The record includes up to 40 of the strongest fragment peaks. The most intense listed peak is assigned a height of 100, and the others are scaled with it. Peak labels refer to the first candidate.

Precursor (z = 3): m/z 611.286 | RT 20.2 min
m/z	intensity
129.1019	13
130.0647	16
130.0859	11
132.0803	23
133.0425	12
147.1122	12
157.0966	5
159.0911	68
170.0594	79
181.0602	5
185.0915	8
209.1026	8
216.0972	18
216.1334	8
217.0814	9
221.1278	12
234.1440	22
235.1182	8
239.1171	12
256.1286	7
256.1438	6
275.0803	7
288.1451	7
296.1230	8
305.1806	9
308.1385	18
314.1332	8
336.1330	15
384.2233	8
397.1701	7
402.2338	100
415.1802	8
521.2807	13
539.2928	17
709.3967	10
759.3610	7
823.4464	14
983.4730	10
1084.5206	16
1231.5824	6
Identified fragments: {"129.1019": "y(1)-H2O", "130.0859": "y(1)-NH3", "147.1122": "y(1)", "216.0972": "b(2)", "216.1334": "y(2)-H2O", "234.1440": "y(2)", "256.1286": "y(5)++"}
Sequences that fit:
  SQVFSISGGQSDQGYGSK [fairly high]
Modified residues: none
Matched intensity: 14%
Bonds covered: 4 of 17
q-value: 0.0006
Source protein: DENN domain-containing protein 4C (Dennd4c, A6H8H2)
Position in protein: 904-921

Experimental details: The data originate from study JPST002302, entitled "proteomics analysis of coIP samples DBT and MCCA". The sample derives from Mus musculus. Sample details: genotype: wild type; treatment: IgG control pull-down. The enzyme used for digestion was trypsin. For these measurements the instrument was Q Exactive and fragmentation was done by HCD.